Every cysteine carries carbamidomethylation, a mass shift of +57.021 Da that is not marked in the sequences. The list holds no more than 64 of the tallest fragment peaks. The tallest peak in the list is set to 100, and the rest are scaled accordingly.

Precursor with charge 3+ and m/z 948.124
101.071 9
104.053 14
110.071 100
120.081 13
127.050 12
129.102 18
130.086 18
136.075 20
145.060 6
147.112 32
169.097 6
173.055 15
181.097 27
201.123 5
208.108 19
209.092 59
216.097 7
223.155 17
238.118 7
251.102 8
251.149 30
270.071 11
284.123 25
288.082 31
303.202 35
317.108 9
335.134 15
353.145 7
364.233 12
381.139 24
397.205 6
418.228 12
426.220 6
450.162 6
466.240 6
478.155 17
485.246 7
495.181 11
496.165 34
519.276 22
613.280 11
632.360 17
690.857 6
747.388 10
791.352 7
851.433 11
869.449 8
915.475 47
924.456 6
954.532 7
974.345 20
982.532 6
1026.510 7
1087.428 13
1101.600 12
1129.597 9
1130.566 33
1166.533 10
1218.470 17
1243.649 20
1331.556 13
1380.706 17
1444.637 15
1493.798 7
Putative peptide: QPGDDYSNDLMLLHLSQPADITDGVK (prob. 90%)
PTMs: none
Formula: C122H192N32O44S
Share of listed intensity explained: 82%
Backbone bonds with an ion: 11 of 25
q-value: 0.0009
Neutral mass: 2841.350 Da
Order not shown by the fragments: Q1-L12, S16-Q17, P18-A19, G24-V25
What each peak is: {"y1": 147.112, "y3": 303.202, "y4": 418.228, "y5": 519.276, "y6": 632.360, "y7": 747.388, "y9": 915.475, "y11": 1130.566, "y12": 1243.649, "y13": 1380.706, "y13++": 690.857, "y14": 1493.798, "y1-H2O": 129.102, "y1-NH3": 130.086, "y10-NH3": 1026.510, "b2-H2O": 208.108, "b2-NH3": 209.092, "b4-NH3": 381.139, "b5-H2O": 495.181, "b5-NH3": 496.165, "b9-H2O": 974.345, "b10-H2O": 1087.428, "b11-H2O": 1218.470, "b12-H2O": 1331.556, "b13-H2O": 1444.637, "b14-H2O++": 791.352, "a1": 101.071, "internal GD-CO": 145.060, "internal PA": 169.097, "internal GD": 173.055, "internal LS": 201.123, "internal SQ": 216.097, "internal LH-CO": 223.155, "internal YS": 251.102, "internal LH": 251.149, "internal PAD": 284.123, "internal GDD": 288.082, "internal SND": 317.108, "internal LLH": 364.233, "internal PADI": 397.205, "internal HLSQ": 466.240, "internal PADITD": 613.280, "imm. M": 104.053, "imm. H": 110.071, "imm. Y": 136.075}

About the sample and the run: The specimen is from Rattus norvegicus. Recorded for this sample: method: nanoLC-MS/MS, data-dependent acquisition, label-free. The proteins had been digested by trypsin.